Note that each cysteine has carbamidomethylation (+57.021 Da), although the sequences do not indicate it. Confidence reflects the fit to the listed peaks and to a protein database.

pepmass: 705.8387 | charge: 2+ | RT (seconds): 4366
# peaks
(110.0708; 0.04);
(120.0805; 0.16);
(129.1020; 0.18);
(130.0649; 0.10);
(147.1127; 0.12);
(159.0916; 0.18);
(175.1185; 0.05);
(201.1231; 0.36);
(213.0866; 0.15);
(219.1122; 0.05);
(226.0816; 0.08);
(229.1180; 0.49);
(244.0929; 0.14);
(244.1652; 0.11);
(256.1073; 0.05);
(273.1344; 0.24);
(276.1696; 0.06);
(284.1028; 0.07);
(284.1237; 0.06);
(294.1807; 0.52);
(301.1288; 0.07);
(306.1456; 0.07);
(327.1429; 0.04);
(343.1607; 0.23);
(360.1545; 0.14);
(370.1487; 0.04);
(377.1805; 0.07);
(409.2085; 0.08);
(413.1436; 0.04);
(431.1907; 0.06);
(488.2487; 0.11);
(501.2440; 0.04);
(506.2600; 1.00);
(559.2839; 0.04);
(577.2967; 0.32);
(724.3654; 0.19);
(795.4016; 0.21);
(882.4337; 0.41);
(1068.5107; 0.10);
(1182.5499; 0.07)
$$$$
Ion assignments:
506.2600 y4
294.1807 y2
229.1180 b2
882.4337 y8
201.1231 a2
577.2967 y5
273.1344 internal NW-28
343.1607 b3
795.4016 y7
724.3654 y6
129.1020 y1-18
159.0916 imm. W
120.0805 imm. F
213.0866 internal PD
360.1545 internal PDF
244.0929 internal EN
147.1127 y1
488.2487 y4-18
1068.5107 y9
409.2085 y3
226.0816 internal EN-18
1182.5499 y10
301.1288 internal NW
306.1456 internal SAF
377.1805 internal SAFA
431.1907 internal FAPD
284.1237 internal APD
276.1696 y2-18
219.1122 internal AF
559.2839 y5-18
Candidate: VENWSAFAPDFK
Chance of being right: 0.99
Modifications: none; Chemical formula: C67H91N15O19; Intensity explained: 91%; Protein match: Retinoblastoma-binding protein 5 (RBBP5, Q15291); Taxon: Homo sapiens; Precursor neutral mass: 1409.663 Da; Residues the ladder does not order: V1-E2

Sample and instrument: Material from Homo sapiens was analysed. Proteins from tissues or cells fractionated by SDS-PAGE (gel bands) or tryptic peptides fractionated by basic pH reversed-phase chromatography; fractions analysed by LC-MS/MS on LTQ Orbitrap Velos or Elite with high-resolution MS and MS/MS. Conditions of this sample: clinical group: histologically normal; time: adult; material: B cells; extract: basic reversed-phase peptide fractionation; method: basic reversed-phase fractionation, LTQ Orbitrap Elite; fraction: 18. Precursor fragmentation: HCD.